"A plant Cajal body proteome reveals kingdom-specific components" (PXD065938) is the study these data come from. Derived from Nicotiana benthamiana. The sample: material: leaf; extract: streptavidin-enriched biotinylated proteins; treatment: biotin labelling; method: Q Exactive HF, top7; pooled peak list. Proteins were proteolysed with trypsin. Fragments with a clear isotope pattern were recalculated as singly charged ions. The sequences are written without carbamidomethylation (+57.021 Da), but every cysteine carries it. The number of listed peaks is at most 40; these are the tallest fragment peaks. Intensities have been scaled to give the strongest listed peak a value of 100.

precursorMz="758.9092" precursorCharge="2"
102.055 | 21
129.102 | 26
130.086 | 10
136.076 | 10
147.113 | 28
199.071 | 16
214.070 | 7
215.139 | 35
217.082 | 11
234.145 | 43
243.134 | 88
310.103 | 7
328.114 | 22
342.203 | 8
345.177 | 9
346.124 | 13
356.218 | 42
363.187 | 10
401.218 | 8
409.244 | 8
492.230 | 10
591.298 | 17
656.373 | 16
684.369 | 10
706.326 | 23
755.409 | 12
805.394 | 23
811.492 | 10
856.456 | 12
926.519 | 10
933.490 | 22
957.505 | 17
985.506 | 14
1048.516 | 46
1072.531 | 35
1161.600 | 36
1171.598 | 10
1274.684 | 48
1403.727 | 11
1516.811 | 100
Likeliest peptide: LELLDKVN[Deamidated]VEESK
Estimated confidence: high
Calculated mass: 1515.8032 Da
Mass error: +0.4 ppm
Explained intensity: 81%
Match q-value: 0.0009
Stretches of unproven order: none
Fragment matches:
mz,ion
102.055,immonium E
129.102,y1-H2O
130.086,y1-NH3
147.113,y1
199.071,internal ES-H2O
215.139,a2
217.082,internal ES
234.145,y2
243.134,b2
328.114,internal EES-H2O
342.203,internal LLD
345.177,y3-H2O
346.124,internal EES
356.218,b3
363.187,y3
492.230,y4
591.298,y5
706.326,y6
805.394,y7
811.492,b7
926.519,b8
933.490,y8
1048.516,y9
1161.600,y10
1274.684,y11
1403.727,y12
1516.811,prec